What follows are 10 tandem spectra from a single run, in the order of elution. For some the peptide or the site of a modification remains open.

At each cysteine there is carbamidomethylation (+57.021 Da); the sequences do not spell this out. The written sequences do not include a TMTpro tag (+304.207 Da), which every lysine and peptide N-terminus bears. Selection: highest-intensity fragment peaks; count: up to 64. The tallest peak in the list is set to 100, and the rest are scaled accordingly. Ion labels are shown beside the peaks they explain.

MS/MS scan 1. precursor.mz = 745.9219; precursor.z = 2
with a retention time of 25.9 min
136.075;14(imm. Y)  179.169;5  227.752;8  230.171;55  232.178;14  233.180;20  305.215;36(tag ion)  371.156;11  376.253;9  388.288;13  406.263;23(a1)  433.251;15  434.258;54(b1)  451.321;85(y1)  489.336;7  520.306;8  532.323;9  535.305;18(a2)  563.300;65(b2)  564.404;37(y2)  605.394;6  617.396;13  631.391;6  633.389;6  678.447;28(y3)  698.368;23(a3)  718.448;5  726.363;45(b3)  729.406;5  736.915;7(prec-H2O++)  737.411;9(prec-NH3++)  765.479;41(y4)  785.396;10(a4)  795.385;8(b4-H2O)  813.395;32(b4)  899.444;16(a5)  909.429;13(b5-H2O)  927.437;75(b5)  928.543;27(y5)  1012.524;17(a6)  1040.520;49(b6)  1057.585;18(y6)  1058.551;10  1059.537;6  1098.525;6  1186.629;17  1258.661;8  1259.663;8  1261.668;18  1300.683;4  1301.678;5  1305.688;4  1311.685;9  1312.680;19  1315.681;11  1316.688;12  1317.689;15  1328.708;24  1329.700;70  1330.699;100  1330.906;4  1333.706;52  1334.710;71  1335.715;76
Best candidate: EEYSNLK [99%]
Modified residues: only the fixed ones
Elemental formula: C54[13C]14H109N11[15N]4O21
Share of listed intensity explained: 49%
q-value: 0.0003
Observed mass: 1489.829 Da

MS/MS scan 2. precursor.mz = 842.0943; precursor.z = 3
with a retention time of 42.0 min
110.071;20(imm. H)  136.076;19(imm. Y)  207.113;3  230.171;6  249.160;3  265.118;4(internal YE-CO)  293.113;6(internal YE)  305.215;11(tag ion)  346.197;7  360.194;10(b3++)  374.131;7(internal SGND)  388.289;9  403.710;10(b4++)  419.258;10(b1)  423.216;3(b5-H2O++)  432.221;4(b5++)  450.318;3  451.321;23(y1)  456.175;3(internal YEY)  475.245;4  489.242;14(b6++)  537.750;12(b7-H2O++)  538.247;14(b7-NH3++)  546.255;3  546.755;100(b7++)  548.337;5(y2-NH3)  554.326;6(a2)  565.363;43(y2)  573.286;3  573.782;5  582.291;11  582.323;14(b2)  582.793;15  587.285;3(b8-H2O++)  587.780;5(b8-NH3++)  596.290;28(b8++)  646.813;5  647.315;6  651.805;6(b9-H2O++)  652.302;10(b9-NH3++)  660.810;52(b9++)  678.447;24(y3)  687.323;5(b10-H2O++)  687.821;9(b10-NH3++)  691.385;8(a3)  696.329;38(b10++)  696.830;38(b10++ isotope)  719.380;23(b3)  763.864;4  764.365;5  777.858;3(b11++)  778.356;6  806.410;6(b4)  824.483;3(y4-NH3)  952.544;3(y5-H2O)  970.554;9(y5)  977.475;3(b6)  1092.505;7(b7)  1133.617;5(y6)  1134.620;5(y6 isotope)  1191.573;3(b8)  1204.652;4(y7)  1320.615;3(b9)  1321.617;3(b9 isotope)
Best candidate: NYHSGNDVEAYEYLNK [99%]
Modified residues: only the fixed ones
Elemental formula: C100[13C]14H168N24[15N]4O36
Share of listed intensity explained: 87%
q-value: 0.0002
Observed mass: 2523.261 Da

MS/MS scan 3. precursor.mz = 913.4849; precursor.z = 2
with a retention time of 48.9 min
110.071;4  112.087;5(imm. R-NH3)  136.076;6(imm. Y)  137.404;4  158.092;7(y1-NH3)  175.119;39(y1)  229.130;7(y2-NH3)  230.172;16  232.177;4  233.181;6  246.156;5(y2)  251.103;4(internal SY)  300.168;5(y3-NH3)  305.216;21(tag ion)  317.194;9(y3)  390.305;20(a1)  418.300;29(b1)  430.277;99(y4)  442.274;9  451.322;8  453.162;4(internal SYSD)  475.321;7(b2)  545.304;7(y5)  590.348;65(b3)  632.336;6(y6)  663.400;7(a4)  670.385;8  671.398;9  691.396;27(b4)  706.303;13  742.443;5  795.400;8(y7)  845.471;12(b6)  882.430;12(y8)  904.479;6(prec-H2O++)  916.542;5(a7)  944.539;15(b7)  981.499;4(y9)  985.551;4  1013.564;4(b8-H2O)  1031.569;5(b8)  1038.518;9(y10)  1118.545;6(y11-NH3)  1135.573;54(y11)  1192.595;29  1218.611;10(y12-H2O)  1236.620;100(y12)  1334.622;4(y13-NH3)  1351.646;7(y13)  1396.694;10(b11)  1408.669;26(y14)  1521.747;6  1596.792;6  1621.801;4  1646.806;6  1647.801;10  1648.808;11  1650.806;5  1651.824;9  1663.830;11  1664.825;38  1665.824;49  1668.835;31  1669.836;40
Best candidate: LGDTPGVSYSDIAAR [99%]
Modified residues: only the fixed ones
Elemental formula: C73[13C]7H129N19[15N]2O27
Share of listed intensity explained: 66%
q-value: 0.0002
Observed mass: 1824.955 Da

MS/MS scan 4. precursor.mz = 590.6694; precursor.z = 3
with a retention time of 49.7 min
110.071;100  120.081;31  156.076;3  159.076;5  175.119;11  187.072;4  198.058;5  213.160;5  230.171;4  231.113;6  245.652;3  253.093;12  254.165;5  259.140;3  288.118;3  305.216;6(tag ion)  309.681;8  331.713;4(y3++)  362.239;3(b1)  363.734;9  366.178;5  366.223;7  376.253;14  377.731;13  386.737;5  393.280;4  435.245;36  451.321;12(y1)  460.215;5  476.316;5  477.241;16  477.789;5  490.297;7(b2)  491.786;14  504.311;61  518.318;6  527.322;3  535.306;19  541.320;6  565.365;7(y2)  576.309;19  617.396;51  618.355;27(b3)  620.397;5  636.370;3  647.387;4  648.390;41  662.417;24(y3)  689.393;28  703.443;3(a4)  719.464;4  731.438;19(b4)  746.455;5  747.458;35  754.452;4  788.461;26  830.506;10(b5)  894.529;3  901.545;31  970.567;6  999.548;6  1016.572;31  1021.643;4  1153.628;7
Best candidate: GQQLVMM(+15.99)PNK [45%] or GQQLVM(+15.99)MPNK [45%]
These differ only in where the modification sits.
Observed mass: 1768.986 Da

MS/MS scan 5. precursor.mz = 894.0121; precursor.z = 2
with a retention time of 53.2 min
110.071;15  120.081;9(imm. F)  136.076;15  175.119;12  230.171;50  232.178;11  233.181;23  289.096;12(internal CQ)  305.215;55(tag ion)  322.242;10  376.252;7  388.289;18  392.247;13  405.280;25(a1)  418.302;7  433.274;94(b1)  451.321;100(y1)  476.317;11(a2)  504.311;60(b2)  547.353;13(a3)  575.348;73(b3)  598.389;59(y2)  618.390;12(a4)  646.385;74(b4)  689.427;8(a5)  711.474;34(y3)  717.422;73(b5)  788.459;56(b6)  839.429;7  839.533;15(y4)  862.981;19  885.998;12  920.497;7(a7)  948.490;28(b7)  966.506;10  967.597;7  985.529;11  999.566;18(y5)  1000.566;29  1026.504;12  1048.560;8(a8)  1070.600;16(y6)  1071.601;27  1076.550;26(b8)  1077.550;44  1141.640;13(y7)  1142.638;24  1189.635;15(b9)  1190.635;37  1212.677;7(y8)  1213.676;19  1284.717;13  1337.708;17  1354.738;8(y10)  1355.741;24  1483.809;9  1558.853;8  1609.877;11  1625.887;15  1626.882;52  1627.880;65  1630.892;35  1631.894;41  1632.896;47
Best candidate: QAAAAACQLFK [99%]
Modified residues: only the fixed ones
Elemental formula: C67[13C]14H133N17[15N]4O21S
Share of listed intensity explained: 55%
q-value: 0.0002
Observed mass: 1786.010 Da

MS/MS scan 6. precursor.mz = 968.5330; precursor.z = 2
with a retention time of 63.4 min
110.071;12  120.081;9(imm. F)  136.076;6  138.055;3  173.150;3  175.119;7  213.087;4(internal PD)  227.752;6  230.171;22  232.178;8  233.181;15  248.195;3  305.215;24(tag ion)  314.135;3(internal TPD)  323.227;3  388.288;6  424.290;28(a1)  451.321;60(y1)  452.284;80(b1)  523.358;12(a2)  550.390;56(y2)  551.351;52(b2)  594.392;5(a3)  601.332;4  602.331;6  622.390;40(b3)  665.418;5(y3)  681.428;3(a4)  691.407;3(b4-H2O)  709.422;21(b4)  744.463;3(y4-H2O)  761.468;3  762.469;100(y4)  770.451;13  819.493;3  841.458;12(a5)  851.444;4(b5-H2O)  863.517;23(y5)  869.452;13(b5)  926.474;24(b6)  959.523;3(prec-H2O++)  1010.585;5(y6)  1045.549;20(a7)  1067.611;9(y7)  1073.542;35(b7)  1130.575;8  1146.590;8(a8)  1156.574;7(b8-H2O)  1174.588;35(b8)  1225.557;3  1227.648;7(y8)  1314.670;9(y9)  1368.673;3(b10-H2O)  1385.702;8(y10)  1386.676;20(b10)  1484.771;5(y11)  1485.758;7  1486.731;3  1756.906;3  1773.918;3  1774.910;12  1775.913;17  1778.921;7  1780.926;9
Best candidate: FVASCGFTPDVK [99%]
Modified residues: only the fixed ones
Elemental formula: C76[13C]14H140N16[15N]4O24S
Share of listed intensity explained: 79%
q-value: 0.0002
Observed mass: 1935.051 Da

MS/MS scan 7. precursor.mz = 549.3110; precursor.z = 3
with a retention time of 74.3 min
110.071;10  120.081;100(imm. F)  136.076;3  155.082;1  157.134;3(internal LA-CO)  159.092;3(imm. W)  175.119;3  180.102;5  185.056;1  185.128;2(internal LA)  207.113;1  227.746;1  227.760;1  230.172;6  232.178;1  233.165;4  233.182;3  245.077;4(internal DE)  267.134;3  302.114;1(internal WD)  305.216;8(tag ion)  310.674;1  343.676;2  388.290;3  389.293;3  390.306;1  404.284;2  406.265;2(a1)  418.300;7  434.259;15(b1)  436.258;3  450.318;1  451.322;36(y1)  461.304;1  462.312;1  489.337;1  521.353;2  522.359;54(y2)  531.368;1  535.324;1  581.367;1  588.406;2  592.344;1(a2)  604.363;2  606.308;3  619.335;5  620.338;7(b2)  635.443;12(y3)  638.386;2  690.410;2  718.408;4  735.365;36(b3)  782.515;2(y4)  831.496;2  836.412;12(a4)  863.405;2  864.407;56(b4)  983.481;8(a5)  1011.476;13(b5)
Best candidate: EWDEFLAK [99%]
Modified residues: only the fixed ones
Elemental formula: C65[13C]14H118N12[15N]4O21
Share of listed intensity explained: 79%
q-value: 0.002
Observed mass: 1644.911 Da

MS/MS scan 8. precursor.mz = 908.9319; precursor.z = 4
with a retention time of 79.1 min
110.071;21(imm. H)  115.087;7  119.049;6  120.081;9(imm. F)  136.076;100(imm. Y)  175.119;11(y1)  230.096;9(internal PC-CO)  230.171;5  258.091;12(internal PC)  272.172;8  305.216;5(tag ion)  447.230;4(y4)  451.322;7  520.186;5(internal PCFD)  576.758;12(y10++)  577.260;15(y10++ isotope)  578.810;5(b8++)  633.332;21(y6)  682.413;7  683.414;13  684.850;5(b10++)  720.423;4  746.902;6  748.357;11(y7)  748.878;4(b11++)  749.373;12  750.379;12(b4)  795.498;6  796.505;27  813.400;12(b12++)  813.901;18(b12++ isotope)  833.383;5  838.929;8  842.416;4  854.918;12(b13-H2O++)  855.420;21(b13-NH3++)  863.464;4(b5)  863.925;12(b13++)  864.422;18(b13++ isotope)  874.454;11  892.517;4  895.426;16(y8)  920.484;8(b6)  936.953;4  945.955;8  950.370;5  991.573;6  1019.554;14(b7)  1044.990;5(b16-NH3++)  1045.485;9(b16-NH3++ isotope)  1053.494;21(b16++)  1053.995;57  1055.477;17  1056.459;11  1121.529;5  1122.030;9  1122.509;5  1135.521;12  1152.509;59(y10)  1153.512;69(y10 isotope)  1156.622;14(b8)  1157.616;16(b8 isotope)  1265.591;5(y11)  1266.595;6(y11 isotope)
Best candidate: GMQELGVHPDQETYTDYVIPCFDSVNSAR [99%]
Modified residues: only the fixed ones
Elemental formula: C151[13C]7H239N39[15N]2O53S2
Share of listed intensity explained: 68%
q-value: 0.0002
Observed mass: 3631.698 Da

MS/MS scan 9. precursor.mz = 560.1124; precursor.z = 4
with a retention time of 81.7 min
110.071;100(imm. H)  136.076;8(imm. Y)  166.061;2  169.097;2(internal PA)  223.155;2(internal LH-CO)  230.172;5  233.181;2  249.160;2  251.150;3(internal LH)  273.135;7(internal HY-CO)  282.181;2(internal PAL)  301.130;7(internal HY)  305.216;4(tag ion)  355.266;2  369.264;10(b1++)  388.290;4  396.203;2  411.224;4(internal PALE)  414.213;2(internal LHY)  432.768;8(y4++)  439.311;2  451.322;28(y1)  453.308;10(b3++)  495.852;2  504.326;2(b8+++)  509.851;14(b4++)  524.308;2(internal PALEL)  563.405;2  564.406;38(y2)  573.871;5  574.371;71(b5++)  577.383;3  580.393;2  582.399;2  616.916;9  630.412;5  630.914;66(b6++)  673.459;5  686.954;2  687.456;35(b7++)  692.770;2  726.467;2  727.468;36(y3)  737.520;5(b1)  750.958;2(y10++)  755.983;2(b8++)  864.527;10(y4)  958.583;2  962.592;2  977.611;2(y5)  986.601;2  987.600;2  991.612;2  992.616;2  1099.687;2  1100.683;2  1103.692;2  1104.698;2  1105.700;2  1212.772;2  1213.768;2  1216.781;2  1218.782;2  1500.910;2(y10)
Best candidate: KPALELLHYLK [99%]
Modified residues: only the fixed ones
Elemental formula: C88[13C]21H180N18[15N]6O24
Share of listed intensity explained: 85%
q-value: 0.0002
Observed mass: 2236.420 Da

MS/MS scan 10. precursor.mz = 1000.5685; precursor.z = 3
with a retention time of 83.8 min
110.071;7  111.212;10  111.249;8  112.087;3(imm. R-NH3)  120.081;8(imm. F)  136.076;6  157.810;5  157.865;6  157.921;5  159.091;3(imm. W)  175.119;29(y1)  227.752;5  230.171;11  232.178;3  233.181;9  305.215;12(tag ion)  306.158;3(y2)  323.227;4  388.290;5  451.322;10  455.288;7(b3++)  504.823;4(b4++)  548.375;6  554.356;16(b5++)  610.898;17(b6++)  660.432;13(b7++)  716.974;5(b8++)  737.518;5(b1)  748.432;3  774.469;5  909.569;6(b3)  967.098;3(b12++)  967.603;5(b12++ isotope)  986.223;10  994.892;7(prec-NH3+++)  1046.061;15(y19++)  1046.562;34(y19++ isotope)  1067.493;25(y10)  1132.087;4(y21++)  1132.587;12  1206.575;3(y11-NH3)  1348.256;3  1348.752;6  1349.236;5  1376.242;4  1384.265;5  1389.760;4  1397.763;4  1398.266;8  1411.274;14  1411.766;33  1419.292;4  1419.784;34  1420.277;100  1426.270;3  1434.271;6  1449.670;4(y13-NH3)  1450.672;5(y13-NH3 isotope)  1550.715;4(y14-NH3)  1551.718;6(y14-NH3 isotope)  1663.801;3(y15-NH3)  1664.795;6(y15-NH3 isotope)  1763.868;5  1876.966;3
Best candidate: KGDVVIVLTGWRPGSGFTNTMR [90%]
Modified residues: only the fixed ones
Elemental formula: C122[13C]14H221N33[15N]4O36S
Share of listed intensity explained: 41%
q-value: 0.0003
Observed mass: 2998.684 Da

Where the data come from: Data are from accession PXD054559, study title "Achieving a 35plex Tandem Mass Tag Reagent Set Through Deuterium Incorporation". Derived from Homo sapiens. The sample: material: cells. Peptides were generated by digestion with trypsin. The method of fragmentation was HCD.